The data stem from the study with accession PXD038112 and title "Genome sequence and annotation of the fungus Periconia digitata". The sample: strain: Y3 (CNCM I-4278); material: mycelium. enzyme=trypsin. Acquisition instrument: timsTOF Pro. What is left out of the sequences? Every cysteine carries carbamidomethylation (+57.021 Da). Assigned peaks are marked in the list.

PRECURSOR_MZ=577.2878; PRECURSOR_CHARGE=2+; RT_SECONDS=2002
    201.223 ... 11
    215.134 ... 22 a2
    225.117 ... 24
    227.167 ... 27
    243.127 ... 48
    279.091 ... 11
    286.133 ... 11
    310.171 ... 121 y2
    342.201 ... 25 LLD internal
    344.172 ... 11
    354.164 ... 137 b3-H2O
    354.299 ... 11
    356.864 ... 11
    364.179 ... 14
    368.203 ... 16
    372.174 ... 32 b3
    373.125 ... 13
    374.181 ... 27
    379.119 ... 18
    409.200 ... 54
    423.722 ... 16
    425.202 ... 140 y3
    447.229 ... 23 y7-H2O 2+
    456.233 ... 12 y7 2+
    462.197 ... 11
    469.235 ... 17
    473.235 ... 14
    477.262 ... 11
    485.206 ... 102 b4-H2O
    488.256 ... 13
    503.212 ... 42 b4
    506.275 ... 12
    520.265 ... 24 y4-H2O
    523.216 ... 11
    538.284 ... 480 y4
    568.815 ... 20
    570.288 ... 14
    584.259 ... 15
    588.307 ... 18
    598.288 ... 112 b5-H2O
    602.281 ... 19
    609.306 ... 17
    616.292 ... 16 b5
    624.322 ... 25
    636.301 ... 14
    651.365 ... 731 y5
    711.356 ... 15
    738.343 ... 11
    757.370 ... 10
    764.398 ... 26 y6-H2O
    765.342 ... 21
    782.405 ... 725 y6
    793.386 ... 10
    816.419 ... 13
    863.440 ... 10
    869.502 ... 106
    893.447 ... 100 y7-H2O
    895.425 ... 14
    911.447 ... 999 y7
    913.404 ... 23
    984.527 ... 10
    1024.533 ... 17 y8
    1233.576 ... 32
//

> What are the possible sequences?
* ELEMLLDYK: almost certain, 99%

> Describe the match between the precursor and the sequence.
The theoretical value, m/z 577.2941, yields a relative error of -10.9 ppm.

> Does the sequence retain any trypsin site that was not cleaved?
Zero missed sites.